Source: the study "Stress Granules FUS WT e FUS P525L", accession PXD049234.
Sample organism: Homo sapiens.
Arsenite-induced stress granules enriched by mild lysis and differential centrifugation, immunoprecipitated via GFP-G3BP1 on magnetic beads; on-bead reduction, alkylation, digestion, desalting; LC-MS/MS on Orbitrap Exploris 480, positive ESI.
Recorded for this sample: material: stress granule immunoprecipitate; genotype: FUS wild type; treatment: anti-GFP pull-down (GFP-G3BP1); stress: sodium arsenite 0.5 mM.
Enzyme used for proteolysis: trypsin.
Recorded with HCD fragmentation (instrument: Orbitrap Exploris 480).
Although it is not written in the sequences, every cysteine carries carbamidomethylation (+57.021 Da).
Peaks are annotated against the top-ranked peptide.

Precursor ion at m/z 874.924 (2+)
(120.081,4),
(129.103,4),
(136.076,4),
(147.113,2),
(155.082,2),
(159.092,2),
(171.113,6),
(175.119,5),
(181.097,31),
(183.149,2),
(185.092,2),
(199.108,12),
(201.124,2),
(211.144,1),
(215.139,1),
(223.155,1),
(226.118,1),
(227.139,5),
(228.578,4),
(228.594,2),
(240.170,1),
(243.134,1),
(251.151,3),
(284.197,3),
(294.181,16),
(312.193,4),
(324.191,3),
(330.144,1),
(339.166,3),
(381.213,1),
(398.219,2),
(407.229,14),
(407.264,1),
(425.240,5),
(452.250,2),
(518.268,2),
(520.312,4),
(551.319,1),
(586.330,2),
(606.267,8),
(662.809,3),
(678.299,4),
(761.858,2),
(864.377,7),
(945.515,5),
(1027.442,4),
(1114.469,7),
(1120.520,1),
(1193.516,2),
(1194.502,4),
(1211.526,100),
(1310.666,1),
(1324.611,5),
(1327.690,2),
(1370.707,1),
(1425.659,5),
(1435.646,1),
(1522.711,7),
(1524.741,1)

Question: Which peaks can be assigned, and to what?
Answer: y1 +R at 175.119, y4 +SQQ at 518.268, y5 +C at 678.299, y6 +W at 864.377, y7 +Y at 1027.442, y8 +S at 1114.469, y9 +P at 1211.526, y9(2+) at 606.267, y10 +L at 1324.611, y10(2+) at 662.809, y11 +T at 1425.659, y12 +P at 1522.711, y12(2+) at 761.858, b2 +(+42.01)-AL at 227.139, b3 +P at 324.191, b4 +T at 425.240, y9-H2O at 1193.516, y9-NH3 at 1194.502, b4-H2O at 407.229, b5-H2O at 520.312, PT-CO internal at 171.113, PT-H2O internal at 181.097, LP-CO internal at 183.149, PS internal at 185.092, PT internal at 199.108, LP internal at 211.144, TL internal at 215.139, LPT-H2O internal at 294.181, LPT internal at 312.193, Y immonium at 136.076, W immonium at 159.092

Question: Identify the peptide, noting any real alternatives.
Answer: (+42.01)-ALPTLPSYWCSQQR
Est. probability: 99%
Not ruled out: none in contention

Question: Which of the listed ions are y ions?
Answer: y1, y4, y5, y6, y7, y8, y9, y10, y11 and y12.

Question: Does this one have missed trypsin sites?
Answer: None.